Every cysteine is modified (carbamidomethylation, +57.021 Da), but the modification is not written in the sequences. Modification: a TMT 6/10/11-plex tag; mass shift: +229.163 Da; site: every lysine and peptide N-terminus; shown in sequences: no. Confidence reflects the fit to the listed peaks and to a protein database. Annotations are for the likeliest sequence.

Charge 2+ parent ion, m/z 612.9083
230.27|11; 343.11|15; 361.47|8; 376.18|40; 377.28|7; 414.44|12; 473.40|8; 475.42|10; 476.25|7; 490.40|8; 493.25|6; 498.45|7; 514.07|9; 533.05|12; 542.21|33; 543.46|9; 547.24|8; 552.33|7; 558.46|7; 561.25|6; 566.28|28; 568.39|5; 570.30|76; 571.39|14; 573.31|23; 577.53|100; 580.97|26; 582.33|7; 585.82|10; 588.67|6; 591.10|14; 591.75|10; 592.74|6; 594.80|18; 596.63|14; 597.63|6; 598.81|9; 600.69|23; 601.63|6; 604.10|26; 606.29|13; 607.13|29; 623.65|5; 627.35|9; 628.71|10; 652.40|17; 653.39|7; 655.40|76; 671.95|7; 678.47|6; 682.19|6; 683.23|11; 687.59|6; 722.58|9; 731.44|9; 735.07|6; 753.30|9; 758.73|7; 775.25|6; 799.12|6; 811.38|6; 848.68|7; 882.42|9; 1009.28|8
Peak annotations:
376.18 y1+ +K
473.40 y2+ +P
570.30 y3+ +P
683.23 y4+ +I
811.38 y5+ +Q
882.42 y6+ +A
343.11 b1+ +L
414.44 b2+ +A
542.21 b3+ +Q
655.40 b4+ +I
552.33 y3-H2O+
604.10 precursor-H2O++
377.28 y1+ iso1
571.39 y3+ iso1
Potential peptides:
* LAQIPPK	99%
Modified residues: only the fixed ones
Precursor mass error: +1.1 ppm
Cleavages seen: 6 of 6

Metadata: Species in the dataset: Homo sapiens and Mus musculus. Experimental condition: material: hippocampus; tmt channels: Ubqln2 knockout and wild type littermates mixed; method: TMT10-plex SPS-MS3, Orbitrap Fusion; fraction: 4. Digestion of the proteins employed trypsin. The method of fragmentation was CID. Fragment tolerance: 0.5 m/z.